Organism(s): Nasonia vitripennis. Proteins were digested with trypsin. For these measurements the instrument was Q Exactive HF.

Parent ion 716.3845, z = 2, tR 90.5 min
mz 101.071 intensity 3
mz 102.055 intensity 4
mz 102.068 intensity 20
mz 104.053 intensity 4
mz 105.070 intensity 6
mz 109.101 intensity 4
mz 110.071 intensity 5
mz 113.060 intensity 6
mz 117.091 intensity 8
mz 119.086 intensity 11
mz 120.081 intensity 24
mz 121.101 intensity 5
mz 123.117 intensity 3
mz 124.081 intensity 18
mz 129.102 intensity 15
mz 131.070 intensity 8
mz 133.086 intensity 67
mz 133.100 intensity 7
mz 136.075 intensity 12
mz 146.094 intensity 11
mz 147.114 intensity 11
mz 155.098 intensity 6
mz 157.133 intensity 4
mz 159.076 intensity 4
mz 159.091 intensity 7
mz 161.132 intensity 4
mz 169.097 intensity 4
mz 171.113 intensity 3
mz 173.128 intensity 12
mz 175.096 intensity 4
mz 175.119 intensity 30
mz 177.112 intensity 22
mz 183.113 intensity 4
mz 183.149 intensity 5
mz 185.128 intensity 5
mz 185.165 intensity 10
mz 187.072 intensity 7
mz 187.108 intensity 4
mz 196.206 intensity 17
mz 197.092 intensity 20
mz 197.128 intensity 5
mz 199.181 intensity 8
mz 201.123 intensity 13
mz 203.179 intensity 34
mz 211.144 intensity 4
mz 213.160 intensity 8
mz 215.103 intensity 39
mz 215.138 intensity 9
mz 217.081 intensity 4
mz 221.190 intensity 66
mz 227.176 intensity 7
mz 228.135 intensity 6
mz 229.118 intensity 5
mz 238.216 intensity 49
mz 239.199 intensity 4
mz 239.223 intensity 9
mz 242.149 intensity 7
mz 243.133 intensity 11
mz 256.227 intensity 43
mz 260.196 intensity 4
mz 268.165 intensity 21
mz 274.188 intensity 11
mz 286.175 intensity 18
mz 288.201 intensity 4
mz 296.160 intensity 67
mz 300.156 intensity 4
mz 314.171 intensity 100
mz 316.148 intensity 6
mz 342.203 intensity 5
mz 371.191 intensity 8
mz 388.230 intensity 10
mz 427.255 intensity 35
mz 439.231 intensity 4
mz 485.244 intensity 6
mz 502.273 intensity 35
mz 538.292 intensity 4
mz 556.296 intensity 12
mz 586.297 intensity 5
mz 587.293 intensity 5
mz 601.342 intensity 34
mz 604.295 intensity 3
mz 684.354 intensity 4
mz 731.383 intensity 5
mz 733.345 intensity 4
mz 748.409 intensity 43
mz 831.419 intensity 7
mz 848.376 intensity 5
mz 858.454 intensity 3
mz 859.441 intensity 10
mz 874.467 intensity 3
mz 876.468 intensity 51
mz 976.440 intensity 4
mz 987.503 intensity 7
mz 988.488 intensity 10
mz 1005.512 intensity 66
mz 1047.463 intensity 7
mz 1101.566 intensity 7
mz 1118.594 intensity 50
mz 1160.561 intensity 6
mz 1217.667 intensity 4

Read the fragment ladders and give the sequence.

Precursor: m/z 716.3845; charge: 2+; neutral mass: 1430.754 Da.

Starting from water plus a proton (19.018), the y series reads from the C-terminus:
y1 175.119: +156.101 = R
y2 274.188: +99.069 = V
y3 388.230: +114.042 = N
y4 502.273: +114.043 = N
y5 601.342: +99.069 = V
y6 748.409: +147.067 = F
y7 876.468: +128.059 = Q
y8 1005.512: +129.044 = E
y9 1118.594: +113.082 = L/I
y10 1217.667: +99.073 = V
Taking the last y ion from MH+ leaves 214.09 = tentatively D + V, order unknown

Start at 1.007 (a proton) and follow the b series from the N-terminus:
b2 215.103: +214.096 = tentatively D + V, order unknown
b3 314.171: +99.068 = V
b4 427.255: +113.084 = L/I
b5 556.296: +129.041 = E
b6 684.354: +128.058 = Q
b7 831.419: +147.065 = F

So far the sequence reads <gap 214.096>VLEQFVNNVR, with masses in place of the unread parts. L is written for L/I.

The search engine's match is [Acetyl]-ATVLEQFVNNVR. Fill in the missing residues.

214.096 = [Acetyl]-AT (calculated 214.095)
The whole peptide comes to 1430.752 Da, against 1430.754 measured.

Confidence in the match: high, 99%
Fragment assignments: 175.119: y1, 274.188: y2, 388.230: y3, 502.273: y4, 601.342: y5, 748.409: y6, 876.468: y7, 1005.512: y8, 1118.594: y9, 1217.667: y10, 215.103: b2, 314.171: b3, 427.255: b4, 556.296: b5, 684.354: b6, 831.419: b7, 485.244: y4-NH3, 731.383: y6-NH3, 859.441: y7-NH3, 987.503: y8-H2O, 988.488: y8-NH3, 1101.566: y9-NH3, 197.092: b2-H2O, 296.160: b3-H2O, 538.292: b5-H2O, 187.108: a2, 286.175: a3, 173.128: int(TV-CO), 183.113: int(TV-H2O), 185.165: int(VL-CO), 201.123: int(TV), 213.160: int(VL), 215.138: int(LE-CO), 243.133: int(LE), 342.203: int(VLE), 371.191: int(LEQ), 101.071: Imm-Q, 102.055: Imm-E, 120.081: Imm-F